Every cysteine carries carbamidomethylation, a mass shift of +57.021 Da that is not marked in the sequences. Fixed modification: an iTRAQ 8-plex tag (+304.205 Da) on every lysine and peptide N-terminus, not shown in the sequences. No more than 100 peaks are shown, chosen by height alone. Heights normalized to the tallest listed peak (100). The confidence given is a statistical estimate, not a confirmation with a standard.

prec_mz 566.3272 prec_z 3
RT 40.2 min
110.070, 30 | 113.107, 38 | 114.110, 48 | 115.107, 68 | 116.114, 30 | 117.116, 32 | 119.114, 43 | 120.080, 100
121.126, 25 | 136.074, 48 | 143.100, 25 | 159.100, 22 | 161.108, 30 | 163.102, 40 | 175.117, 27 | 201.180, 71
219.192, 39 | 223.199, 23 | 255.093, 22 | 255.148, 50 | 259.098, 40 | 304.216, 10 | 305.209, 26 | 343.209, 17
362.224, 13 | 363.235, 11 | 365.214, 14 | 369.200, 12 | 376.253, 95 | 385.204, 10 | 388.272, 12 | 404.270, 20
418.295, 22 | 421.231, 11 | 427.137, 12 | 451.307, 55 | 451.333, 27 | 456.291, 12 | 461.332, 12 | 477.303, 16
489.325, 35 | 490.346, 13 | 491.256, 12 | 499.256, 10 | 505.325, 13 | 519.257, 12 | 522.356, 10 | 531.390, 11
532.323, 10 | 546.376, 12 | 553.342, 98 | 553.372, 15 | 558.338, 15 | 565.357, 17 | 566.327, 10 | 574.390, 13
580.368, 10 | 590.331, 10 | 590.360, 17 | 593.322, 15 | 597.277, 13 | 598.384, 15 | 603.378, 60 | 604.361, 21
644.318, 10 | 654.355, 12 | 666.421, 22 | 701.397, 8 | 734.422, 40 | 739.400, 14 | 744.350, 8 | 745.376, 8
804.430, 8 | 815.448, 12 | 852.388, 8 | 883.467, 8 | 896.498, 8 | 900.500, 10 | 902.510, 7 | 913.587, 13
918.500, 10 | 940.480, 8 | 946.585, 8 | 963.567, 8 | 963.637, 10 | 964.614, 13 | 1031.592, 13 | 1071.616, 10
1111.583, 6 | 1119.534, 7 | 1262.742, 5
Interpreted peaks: 175.117 is y1 +R, 343.209 is y3 +AP, 456.291 is y4 +L, 553.342 is y5 +P, 666.421 is y6 +I, 376.253 is b1 +A, 489.325 is b2 +I, 603.378 is b3 +N, 734.422 is b4 +M, 918.500 is b6 +PS, 1031.592 is b7 +L, 255.148 is y2-NH3, 946.585 is y9-NH3, 900.500 is b6-H2O, 461.332 is a2, 305.209 is cleaved tag, 113.107 is tag reporter, 114.110 is tag reporter, 115.107 is tag reporter, 116.114 is tag reporter, 117.116 is tag reporter, 119.114 is tag reporter
Candidate: AINMPSLIPLAPR [0.99]
Intensity explained: 39% | Cleavages seen: 10 of 12 | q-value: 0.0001 | Neutral mass: 1695.960 Da | Order not shown by the fragments: P5-S6, A11-P12

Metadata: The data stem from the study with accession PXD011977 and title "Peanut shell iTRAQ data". Derived from Arachis hypogaea. The digesting enzyme was trypsin. Instrument used: TripleTOF 5600.